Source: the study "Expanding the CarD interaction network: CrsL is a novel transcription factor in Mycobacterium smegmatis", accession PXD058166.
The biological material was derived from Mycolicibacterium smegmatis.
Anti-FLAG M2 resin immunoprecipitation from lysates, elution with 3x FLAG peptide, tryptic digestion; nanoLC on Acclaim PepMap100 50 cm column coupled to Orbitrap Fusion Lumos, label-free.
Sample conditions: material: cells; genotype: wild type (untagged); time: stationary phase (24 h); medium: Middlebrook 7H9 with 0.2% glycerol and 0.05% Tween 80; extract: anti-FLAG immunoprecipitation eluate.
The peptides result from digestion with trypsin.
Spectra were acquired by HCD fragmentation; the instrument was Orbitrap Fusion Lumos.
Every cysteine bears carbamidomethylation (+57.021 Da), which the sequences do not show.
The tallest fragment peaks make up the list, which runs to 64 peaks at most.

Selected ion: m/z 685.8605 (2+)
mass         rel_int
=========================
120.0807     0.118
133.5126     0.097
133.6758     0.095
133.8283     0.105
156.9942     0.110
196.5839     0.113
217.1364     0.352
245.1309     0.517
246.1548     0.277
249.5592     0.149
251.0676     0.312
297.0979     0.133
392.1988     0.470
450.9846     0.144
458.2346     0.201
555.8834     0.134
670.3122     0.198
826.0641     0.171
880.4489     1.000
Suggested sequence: MIFVPLPDPDAR
Conf.: 99%
Other possibilities: none in contention
Mods: none
Calculated monoisotopic mass: 1369.7064 Da
Intensity explained: 67%
Measured neutral mass: 1369.706 Da
Peak annotations: 120.08 Imm-F, 217.14 a2, 245.13 b2, 246.15 y2, 392.20 b3, 458.23 y4, 670.31 y6, 880.45 y8